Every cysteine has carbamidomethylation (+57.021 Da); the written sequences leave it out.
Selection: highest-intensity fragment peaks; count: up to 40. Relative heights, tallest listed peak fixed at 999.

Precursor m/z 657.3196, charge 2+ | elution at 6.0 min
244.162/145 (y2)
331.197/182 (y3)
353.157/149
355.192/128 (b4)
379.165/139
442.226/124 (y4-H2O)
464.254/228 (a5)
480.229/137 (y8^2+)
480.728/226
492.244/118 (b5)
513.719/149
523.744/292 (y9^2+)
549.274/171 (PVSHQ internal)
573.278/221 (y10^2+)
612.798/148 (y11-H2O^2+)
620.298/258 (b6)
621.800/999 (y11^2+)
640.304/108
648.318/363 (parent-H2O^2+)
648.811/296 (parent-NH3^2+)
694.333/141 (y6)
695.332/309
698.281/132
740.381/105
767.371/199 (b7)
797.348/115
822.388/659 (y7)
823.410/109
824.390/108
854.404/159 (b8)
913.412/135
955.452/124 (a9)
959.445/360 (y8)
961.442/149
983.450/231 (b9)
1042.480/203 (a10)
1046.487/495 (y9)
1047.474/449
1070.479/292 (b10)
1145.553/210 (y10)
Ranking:
#1 APVSHQFSESPK (very high)
Modifications: none
Chemical formula: C58H88N16O19
Calculated mass: 1312.6412 Da
Mass error: -12.6 ppm
Backbone bonds with an ion: 10 of 11
Neutral mass: 1312.625 Da

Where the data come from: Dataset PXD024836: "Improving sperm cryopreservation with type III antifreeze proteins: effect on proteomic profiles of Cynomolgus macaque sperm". Proteins were digested with trypsin. Acquisition instrument: timsTOF Pro.